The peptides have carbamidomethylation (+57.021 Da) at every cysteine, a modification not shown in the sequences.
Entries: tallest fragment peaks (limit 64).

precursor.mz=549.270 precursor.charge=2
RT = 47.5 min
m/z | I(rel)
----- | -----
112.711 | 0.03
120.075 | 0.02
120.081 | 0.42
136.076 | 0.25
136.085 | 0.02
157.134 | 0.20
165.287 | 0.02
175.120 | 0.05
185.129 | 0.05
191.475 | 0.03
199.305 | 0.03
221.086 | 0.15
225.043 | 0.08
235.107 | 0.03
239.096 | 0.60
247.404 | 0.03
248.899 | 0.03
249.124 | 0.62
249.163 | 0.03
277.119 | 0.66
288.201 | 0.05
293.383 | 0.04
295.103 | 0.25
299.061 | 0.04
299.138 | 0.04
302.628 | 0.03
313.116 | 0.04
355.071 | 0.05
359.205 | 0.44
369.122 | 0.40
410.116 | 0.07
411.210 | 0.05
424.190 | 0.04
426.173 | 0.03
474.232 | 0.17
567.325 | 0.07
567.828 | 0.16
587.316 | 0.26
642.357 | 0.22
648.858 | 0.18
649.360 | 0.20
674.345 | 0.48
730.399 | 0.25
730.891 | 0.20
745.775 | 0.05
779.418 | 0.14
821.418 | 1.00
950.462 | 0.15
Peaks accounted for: 120.081 is F immonium, 175.120 is y1, 235.107 is internal FS, 249.124 is a2, 277.119 is b2, 359.205 is y3, 411.210 is y7 2+, 424.190 is b3, 474.232 is y4, 587.316 is y5, 674.345 is y6, 821.418 is y7, 950.462 is y8
First choice: FEFSLDPSR, 0.99
Mods: none; Chemical formula: C50H72N12O16; Intensity explained: 52%; Cleavages seen: 7 of 8; Protein match: Cytochrome P450 4B1 (CYP4B1, P13584); Position in protein: 474-482; Organism: Homo sapiens

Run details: organism=Homo sapiens. The digest was prepared with trypsin. Frag. method: HCD.